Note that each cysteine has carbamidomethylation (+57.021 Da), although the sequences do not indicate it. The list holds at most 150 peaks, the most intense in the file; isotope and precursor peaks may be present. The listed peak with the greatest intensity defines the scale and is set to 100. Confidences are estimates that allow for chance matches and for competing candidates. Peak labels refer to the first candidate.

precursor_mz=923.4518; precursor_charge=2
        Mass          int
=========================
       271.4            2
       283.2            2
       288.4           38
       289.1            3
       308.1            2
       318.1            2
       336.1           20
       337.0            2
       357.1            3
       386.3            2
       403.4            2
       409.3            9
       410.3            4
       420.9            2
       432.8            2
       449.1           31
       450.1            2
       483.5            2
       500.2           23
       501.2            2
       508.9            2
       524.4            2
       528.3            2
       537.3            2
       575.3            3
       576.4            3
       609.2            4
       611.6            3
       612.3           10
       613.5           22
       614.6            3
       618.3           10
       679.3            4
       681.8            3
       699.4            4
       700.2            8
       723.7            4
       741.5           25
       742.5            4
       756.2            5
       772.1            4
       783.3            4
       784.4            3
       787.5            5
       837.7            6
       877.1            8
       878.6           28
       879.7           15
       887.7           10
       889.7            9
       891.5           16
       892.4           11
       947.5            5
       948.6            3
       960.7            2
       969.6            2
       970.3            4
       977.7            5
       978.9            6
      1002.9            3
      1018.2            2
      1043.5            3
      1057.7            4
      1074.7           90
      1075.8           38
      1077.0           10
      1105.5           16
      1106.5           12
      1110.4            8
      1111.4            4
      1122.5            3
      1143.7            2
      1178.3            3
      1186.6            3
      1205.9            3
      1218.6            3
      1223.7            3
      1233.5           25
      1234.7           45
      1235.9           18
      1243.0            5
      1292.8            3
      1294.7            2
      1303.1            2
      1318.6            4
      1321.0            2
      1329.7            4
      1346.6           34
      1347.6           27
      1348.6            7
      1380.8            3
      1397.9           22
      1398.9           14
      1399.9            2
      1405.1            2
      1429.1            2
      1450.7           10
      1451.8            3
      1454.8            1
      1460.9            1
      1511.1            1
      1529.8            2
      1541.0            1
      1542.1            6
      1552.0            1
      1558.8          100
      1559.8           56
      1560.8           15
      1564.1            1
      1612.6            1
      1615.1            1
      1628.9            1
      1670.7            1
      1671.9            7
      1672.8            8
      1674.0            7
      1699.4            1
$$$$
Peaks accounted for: y2 at 288.4 | y3 at 403.4 | y4 at 500.2 | y5 at 613.5 | y6 at 741.5 | y7 at 878.6 | y8 at 977.7 | y9 at 1074.7 | y10 at 1234.7 | y10^2 at 618.3 | y11 at 1397.9 | y11^2 at 699.4 | y13^2 at 837.7 | b3 at 336.1 | b4 at 449.1 | b5 at 612.3 | b9 at 1105.5 | b10 at 1233.5 | b11 at 1346.6 | b13 at 1558.8 | b14 at 1671.9 | y9-NH3 at 1057.7 | y11-NH3 at 1380.8 | b11-NH3 at 1329.7 | a3 at 308.1 | a11 at 1318.6 | b4 M+1 at 450.1 | y4 M+1 at 501.2 | y5 M+1 at 614.6 | y6 M+1 at 742.5 | y7 M+1 at 879.7 | y9 M+1 at 1075.8 | b9 M+1 at 1106.5 | y10 M+1 at 1235.9 | b11 M+1 at 1347.6 | y11 M+1 at 1398.9 | b13 M+1 at 1559.8 | b14 M+1 at 1672.8
Proposed peptides:
#1 [+27.9949]-GSYIYCPVHQLPDIR (good)
PTMs: formylation on the N-terminus | Formula: C83H124N22O24S | Error: +0.6 ppm | Matched intensity: 72% | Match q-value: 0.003 | Order taken from the database: G1-S2

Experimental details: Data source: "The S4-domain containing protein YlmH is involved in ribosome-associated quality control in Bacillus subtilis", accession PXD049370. The origin of the sample is Bacillus subtilis subsp. subtilis str. 168. The study looks for new ribosome rescue factors in Bacillus subtilis and identifies YlmH as a ribosome-associated quality control factor. Proteomics of anti-FLAG pull-downs (YlmH-FLAG, other tagged proteins and an untagged control) confirmed that YlmH co-purifies with 50S ribosomal subunit proteins. The sample: strain: 168; material: cells; medium: LB; extract: anti-FLAG affinity pull-down, in-gel tryptic digest. Proteins were proteolysed with trypsin. Instrument | Q Exactive Plus. Low-resolution MS/MS; allow 0.5 m/z on fragment masses.